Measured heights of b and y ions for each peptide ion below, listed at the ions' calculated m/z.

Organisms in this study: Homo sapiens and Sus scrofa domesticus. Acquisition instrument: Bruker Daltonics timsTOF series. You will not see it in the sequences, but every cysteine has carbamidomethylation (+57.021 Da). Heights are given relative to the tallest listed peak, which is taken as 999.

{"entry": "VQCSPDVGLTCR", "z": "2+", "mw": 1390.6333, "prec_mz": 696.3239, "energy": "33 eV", "peaks": {"228.13": [746, "b2"], "335.15": [404, "y2"], "388.16": [447, "b3"], "436.20": [855, "y3"], "475.20": [257, "b4"], "549.28": [307, "y4"], "606.30": [999, "y5"], "687.28": [350, "b6"], "705.37": [665, "y6"], "786.35": [93, "b7"], "820.40": [319, "y7"], "843.37": [183, "b8"], "917.45": [952, "y8"], "956.45": [132, "b9"], "1004.48": [486, "y9"], "1057.50": [210, "b10"], "1164.51": [688, "y10"]}}

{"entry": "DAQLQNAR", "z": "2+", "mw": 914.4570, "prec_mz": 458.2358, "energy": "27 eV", "peaks": {"315.13": [814, "b3"], "360.20": [762, "y3"], "488.26": [999, "y4"], "601.34": [906, "y5"], "729.40": [618, "y6"], "741.35": [608, "b7"]}}

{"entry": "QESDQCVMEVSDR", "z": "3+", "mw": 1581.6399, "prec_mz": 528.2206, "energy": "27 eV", "peaks": {"290.15": [352, "y2"], "368.67": [474, "y6^2"], "377.18": [327, "y3"], "460.17": [403, "b4"], "476.25": [749, "y4"], "588.23": [340, "b5"], "605.29": [442, "y5"], "736.33": [730, "y6"], "748.26": [999, "b6"], "835.40": [391, "y7"], "847.33": [199, "b7"], "995.43": [538, "y8"]}}

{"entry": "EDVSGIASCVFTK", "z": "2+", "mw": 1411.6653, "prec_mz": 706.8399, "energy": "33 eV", "peaks": {"248.16": [712, "y2"], "344.15": [574, "b3"], "488.20": [462, "b5"], "494.30": [546, "y4"], "601.28": [759, "b6"], "672.32": [842, "b7"], "741.36": [583, "y6"], "812.40": [999, "y7"], "919.38": [250, "b9"], "925.48": [213, "y8"], "982.50": [333, "y9"], "1018.45": [333, "b10"], "1069.53": [379, "y10"], "1168.60": [259, "y11"]}}

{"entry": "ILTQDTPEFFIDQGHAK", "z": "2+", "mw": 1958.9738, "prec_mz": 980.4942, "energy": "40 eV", "peaks": {"328.22": [695, "b3"], "412.23": [999, "y4"], "456.28": [456, "b4"], "540.29": [739, "y5"], "571.31": [521, "b5"], "655.32": [565, "y6"], "672.36": [565, "b6"], "768.40": [337, "y7"], "769.41": [195, "b7"], "898.45": [825, "b8"], "915.47": [586, "y8"], "1288.63": [879, "y11"], "1420.70": [739, "b12"]}}

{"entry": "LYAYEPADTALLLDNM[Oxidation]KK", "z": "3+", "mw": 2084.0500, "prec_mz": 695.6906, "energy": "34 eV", "peaks": {"277.15": [766, "b2"], "348.19": [588, "b3"], "439.24": [821, "y7^2"], "640.30": [500, "b5"], "651.31": [877, "y5"], "723.39": [899, "y13^2"], "764.40": [799, "y6"], "877.48": [511, "y7"], "904.96": [999, "y16^2"], "990.57": [710, "y8"], "1061.60": [522, "y9"], "1162.65": [655, "y10"], "1445.77": [588, "y13"]}}

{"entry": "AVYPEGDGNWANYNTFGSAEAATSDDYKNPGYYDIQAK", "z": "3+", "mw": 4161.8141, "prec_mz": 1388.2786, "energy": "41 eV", "peaks": {"459.29": [437, "y4"], "730.36": [162, "y12^2"], "732.32": [999, "b7"], "737.38": [674, "y6"], "900.45": [724, "y7"], "903.38": [599, "b9"], "1089.46": [612, "b10"], "1256.07": [874, "y23^2"]}}

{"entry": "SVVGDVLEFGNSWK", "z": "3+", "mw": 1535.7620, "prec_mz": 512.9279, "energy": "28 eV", "peaks": {"333.19": [500, "y2"], "343.20": [539, "b4"], "420.22": [284, "y3"], "458.22": [710, "b5"], "534.27": [307, "y4"], "557.29": [290, "b6"], "591.29": [795, "y5"], "670.38": [261, "b7"], "738.36": [999, "y6"], "799.42": [272, "b8"], "867.40": [562, "y7"], "980.48": [102, "y8"], "1251.60": [182, "y11"]}}

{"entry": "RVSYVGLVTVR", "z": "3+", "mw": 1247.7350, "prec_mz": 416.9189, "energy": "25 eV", "peaks": {"256.18": [242, "b2"], "343.21": [242, "b3"], "375.24": [999, "y3"], "474.30": [317, "y4"], "506.27": [277, "b4"], "587.39": [445, "y5"], "605.34": [351, "b5"], "644.41": [539, "y6"], "662.36": [297, "b6"], "775.45": [193, "b7"], "874.51": [371, "b8"]}}

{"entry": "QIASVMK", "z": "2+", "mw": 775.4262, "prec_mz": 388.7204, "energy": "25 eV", "peaks": {"278.15": [447, "y2"], "377.22": [469, "y3"], "464.25": [385, "y4"], "535.29": [999, "y5"], "648.37": [413, "y6"]}}

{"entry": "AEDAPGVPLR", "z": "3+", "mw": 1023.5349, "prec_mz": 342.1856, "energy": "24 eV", "peaks": {"271.18": [175, "y5^2"], "288.20": [297, "y2"], "316.11": [759, "b3"], "385.26": [999, "y3"], "387.15": [351, "b4"], "484.32": [240, "y4"], "541.23": [208, "b6"], "541.35": [32, "y5"], "638.40": [426, "y6"], "709.44": [233, "y7"]}}

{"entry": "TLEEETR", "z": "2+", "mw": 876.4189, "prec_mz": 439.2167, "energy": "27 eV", "peaks": {"276.17": [115, "y2"], "405.21": [162, "y3"], "534.25": [548, "y4"], "602.27": [199, "b5"], "663.29": [999, "y5"], "776.38": [196, "y6"]}}

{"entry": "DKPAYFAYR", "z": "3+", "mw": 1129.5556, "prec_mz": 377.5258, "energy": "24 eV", "peaks": {"244.13": [466, "b2"], "338.18": [569, "y2"], "341.18": [279, "b3"], "409.22": [999, "y3"], "412.22": [454, "b4"], "556.29": [230, "y4"], "575.28": [176, "b5"], "719.35": [194, "y5"], "790.39": [400, "y6"]}}

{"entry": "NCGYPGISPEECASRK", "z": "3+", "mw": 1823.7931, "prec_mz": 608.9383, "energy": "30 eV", "peaks": {"275.08": [889, "b2"], "332.10": [362, "b3"], "461.28": [645, "y4"], "488.73": [299, "y8^2"], "495.17": [621, "b4"], "532.25": [763, "y9^2"], "621.31": [417, "y5"], "649.24": [330, "b6"], "665.82": [999, "y12^2"], "762.32": [322, "b7"], "775.87": [378, "y14^2"], "849.36": [393, "b8"], "879.40": [71, "y7"], "976.45": [244, "y8"], "1063.48": [252, "y9"]}}